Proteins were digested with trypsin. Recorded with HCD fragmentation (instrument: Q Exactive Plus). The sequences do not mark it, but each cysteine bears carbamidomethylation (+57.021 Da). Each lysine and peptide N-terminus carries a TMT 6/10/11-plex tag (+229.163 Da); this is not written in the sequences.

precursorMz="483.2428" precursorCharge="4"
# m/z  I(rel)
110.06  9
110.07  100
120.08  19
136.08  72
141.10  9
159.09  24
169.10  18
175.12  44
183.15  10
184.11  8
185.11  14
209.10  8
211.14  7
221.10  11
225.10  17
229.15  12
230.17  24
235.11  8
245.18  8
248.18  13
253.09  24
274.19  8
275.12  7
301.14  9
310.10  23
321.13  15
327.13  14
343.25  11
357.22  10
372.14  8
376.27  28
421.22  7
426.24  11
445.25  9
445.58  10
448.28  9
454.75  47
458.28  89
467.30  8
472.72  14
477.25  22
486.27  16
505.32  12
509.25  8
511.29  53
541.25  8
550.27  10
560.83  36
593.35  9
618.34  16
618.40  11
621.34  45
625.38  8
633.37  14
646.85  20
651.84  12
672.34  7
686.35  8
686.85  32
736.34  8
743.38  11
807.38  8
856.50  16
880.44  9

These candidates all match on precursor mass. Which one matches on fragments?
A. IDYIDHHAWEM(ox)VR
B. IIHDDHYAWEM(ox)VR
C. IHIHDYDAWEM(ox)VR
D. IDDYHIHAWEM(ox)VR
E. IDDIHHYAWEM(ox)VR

Candidate A, IDYIDHHAWEM(ox)VR.

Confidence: 99%
Labelled peaks: 110.07 (immonium H), 458.28 (b2), 136.08 (immonium Y), 621.34 (b3), 175.12 (y1), 159.09 (immonium W), 230.17 (tag ion), 486.27 (y4-CH4SO), 472.72 (y7(2+)), 343.25 (b1), 743.38 (y6-CH4SO), 550.27 (y4), 357.22 (y3-CH4SO), 593.35 (a3), 880.44 (y7-CH4SO), 541.25 (y8(2+)), 736.34 (y5), 274.19 (y2), 509.25 (y8-CH4SO(2+)), 807.38 (y6), 672.34 (y5-CH4SO), 421.22 (y3)